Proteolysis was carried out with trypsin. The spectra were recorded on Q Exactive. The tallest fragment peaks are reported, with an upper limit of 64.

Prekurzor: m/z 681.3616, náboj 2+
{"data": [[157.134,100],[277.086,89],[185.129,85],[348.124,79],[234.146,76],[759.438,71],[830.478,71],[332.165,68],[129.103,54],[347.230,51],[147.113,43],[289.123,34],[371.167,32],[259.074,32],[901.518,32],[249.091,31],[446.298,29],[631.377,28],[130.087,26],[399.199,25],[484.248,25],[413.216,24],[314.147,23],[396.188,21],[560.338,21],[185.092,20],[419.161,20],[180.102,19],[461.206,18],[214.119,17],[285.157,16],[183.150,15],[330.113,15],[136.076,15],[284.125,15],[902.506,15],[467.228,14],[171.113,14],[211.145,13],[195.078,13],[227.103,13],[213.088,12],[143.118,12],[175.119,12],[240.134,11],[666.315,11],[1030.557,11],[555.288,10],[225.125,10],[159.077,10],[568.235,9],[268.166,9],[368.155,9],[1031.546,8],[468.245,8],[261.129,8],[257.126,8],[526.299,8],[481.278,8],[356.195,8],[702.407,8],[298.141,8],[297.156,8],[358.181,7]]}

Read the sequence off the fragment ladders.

The uncharged mass of the precursor at m/z 681.3616 (2+) is 1360.709 Da.

The y series goes from the C-terminus, and its starting value is water plus a proton (19.018):
y1 147.113: +128.095 = K
y2 234.146: +87.033 = S
y3 347.230: +113.084 = L/I
y4 446.298: +99.068 = V
y5 560.338: +114.040 = N
y6 631.377: +71.039 = A
y7 702.407: +71.030 = A
y8 759.438: +57.031 = G
y9 830.478: +71.040 = A
y10 901.518: +71.040 = A
y11 1030.557: +129.039 = E
How far from the last y ion to MH+? 331.16 = unidentified residues

With a proton (1.007) as the starting point, the b ladder from the N-terminus reads:
b2 185.129: +184.122 = possibly A + L/I
b3 332.165: +147.036 = M(+15.99)
b4 461.206: +129.041 = E

Reading, N- to C-terminus: <184.122>M(+15.99)EAAGAANVLSK (unresolved stretches are given as masses). L = Leu or Ile.

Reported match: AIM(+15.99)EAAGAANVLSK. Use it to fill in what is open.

- AI: calculated 184.121, observed 184.122
The peptide's calculated mass is 1360.702 Da.

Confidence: near certain, 99%
Fragment assignments:
| m/z | ion |
|---|---|
| 129.103 | y1-H2O |
| 130.087 | y1-NH3 |
| 147.113 | y1 |
| 157.134 | a2 |
| 185.129 | b2 |
| 214.119 | internal NV |
| 234.146 | y2 |
| 249.091 | internal M(+15.99)E-CO |
| 257.126 | internal AAN |
| 259.074 | internal M(+15.99)E-H2O |
| 261.129 | internal IM(+15.99) |
| 268.166 | b3-CH4SO |
| 277.086 | internal M(+15.99)E |
| 285.157 | internal ANV |
| 314.147 | internal GAAN |
| 330.113 | internal M(+15.99)EA-H2O |
| 332.165 | b3 |
| 347.230 | y3 |
| 348.124 | internal M(+15.99)EA |
| 356.195 | internal AANV |
| 419.161 | internal M(+15.99)EAA |
| 446.298 | y4 |
| 461.206 | b4 |
| 468.245 | b5-CH4SO |
| 560.338 | y5 |
| 631.377 | y6 |
| 702.407 | y7 |
| 759.438 | y8 |
| 830.478 | y9 |
| 901.518 | y10 |
| 1030.557 | y11 |